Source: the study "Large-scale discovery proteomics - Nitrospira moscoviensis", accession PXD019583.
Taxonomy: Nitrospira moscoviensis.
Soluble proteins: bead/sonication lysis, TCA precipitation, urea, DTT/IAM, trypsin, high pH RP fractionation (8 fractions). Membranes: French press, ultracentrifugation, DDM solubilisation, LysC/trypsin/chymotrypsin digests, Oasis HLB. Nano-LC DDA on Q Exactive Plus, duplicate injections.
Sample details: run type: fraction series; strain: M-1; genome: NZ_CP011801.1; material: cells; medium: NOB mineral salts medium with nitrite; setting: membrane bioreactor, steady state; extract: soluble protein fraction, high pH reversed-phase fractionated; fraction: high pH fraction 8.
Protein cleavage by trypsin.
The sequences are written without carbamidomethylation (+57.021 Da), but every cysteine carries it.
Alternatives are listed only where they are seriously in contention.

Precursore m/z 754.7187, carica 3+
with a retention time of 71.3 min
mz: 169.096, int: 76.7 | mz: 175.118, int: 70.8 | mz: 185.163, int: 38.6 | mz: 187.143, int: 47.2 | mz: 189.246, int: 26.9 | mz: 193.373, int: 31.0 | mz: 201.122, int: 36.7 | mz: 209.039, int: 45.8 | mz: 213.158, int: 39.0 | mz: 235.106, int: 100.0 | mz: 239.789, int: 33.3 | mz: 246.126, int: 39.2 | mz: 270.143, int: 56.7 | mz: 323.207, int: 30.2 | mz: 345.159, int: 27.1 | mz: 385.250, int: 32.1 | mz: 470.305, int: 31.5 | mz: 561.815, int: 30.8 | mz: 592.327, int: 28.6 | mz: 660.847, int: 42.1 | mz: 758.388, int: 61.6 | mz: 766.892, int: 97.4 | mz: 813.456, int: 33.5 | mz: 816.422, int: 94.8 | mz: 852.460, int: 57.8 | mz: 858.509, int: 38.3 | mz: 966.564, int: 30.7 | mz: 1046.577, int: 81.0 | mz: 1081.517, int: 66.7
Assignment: DFPATVVPDHHSTADITALVR - 90%
Formula: C100H156N28O32
Mass error: -4.3 ppm
Intensity explained: 60%
Bonds covered: 7 of 20
Source protein: Putative Heavy metal efflux system, membrane fusion protein (NITMOv2_2615, A0A0K2GDK0)
Assigned peaks: 175.12 [y1+ +R], 858.51 [y8+], 1046.58 [y10+ +ST], 592.33 [y11++ +H], 660.85 [y12++ +H], 766.89 [y14++ +PD], 816.42 [y15++ +V], 758.39 [y14-NH3++], 235.11 [a2+], 169.10 [PA internal], 185.16 [LV-CO internal], 201.12 [TV internal], 213.16 [LV internal], 270.14 [PAT internal]